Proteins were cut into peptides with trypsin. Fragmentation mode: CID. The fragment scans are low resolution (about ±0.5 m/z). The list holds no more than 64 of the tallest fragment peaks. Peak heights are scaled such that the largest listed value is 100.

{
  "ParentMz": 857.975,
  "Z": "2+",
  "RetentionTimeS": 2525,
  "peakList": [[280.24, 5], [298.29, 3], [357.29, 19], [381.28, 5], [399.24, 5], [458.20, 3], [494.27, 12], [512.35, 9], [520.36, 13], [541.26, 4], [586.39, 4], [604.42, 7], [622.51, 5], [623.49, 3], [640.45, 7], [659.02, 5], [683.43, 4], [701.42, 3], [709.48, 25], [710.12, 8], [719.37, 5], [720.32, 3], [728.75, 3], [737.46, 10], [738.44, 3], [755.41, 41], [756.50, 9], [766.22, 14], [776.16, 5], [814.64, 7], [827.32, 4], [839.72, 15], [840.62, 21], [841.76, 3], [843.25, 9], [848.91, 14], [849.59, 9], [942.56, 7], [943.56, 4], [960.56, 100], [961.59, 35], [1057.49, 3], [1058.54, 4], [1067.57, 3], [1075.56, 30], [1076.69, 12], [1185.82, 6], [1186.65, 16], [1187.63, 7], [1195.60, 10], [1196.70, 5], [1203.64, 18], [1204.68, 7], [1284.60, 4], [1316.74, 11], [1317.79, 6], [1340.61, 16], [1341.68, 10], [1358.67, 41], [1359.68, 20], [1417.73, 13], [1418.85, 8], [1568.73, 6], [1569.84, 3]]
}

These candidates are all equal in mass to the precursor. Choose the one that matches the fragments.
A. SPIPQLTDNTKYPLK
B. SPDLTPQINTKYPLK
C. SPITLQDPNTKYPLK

C (SPITLQDPNTKYPLK).

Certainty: 99%
Peak labels:
357.29 y3
520.36 y4
960.56 y8
1075.56 y9
1203.64 y10
1316.74 y11
659.02 y11²⁺
1417.73 y12
709.48 y12²⁺
766.22 y13²⁺
814.64 y14²⁺
298.29 b3
399.24 b4
512.35 b5
640.45 b6
755.41 b7
1067.57 b10
1195.60 b11
1358.67 b12
1568.73 b14
942.56 y8-H2O
1057.49 y9-H2O
1058.54 y9-NH3
1186.65 y10-NH3
280.24 b3-H2O
381.28 b4-H2O
494.27 b5-H2O
622.51 b6-H2O
737.46 b7-H2O
1340.61 b12-H2O
848.91 p-H2O²⁺
756.50 b7+i
961.59 y8+i
1076.69 y9+i
1187.63 y10-NH3+i
1196.70 b11+i
1204.68 y10+i
1317.79 y11+i
1359.68 b12+i
1418.85 y12+i
1569.84 b14+i